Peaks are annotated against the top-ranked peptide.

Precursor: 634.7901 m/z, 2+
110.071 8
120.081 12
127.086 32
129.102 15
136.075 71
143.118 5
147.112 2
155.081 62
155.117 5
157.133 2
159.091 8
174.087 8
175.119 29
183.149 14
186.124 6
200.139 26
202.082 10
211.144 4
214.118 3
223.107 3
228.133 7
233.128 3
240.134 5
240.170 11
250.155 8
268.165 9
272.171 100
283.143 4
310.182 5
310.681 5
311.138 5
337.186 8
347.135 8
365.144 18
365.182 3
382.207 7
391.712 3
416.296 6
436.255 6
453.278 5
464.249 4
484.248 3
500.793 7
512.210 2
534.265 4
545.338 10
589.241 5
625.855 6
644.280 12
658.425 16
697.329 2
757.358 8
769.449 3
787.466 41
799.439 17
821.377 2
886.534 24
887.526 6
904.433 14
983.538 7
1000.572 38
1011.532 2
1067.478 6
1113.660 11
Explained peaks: 120.081 imm(F), 136.075 imm(Y), 174.087 a2+, 175.119 y1+, 202.082 b2+, 272.171 y2+, 347.135 b3-H2O+, 365.144 b3+, 484.248 y4+, 512.210 b4+, 644.280 y5+, 757.358 y6+, 904.433 y7+, 1067.478 y8+
Top candidate: NSYFIC[Carbamidomethyl]PDPR, probability 0.99
Modified residues: carbamidomethylation on C6
Molecular formula: C56H81N15O17S
Backbone bonds with an ion: 7 of 9
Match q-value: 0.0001
Protein's organism: Toxoplasma gondii
Observed mass: 1267.566 Da

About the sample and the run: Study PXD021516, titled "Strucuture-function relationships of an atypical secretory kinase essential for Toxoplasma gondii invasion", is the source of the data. The biological material was derived from Toxoplasma gondii GT1. The peptides result from digestion with trypsin. The spectra were recorded on Q Exactive Plus.